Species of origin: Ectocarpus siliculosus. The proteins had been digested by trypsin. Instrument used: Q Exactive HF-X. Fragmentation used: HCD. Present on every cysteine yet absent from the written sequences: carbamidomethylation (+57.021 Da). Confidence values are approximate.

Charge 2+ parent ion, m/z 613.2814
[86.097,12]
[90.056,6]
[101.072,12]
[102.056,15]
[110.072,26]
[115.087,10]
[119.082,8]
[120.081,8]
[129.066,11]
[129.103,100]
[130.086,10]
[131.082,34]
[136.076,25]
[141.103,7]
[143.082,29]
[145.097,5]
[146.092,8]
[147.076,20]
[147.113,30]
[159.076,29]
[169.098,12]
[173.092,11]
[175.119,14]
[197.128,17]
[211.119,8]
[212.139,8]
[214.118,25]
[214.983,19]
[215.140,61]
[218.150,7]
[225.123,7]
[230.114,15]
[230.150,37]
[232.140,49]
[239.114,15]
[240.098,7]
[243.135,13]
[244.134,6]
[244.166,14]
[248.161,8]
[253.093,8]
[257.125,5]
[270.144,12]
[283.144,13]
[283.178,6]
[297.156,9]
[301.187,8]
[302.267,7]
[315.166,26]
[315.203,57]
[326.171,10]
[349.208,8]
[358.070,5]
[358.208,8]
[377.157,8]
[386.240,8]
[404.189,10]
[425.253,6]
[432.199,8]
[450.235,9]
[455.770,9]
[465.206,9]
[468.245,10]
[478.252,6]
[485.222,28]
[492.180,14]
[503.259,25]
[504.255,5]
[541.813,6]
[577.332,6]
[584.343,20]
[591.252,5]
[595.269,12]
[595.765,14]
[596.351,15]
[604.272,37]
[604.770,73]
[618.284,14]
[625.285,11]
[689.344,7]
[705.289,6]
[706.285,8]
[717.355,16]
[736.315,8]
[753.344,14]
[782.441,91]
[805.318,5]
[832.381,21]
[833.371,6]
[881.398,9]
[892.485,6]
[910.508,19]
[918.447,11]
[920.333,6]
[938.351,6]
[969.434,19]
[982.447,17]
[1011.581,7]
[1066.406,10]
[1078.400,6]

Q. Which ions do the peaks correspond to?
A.
mz,ion
175.119,y1
232.140,y2
404.189,y4
503.259,y5
618.284,y6
717.355,y7
832.381,y8
969.434,y9
485.222,y9(2+)
257.125,b2
239.114,b2-H2O
240.098,b2-NH3
377.157,b3-NH3
492.180,b4-NH3
591.252,b5-NH3
705.289,b6-H2O
706.285,b6-NH3
101.072,a1
604.272,parent-H2O(2+)
604.770,parent-NH3(2+)
110.072,imm H

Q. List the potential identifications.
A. QQHDVDVGDGR [confident, 99%]
Probable second peptide in the scan: AAATKPTPTAPAK (2+), giving b2 143.082, y1 147.113, b3 214.118, y2 218.150, b4 315.166, y3 315.203, y4 386.240, y6 584.343, y8 782.441, y10 1011.581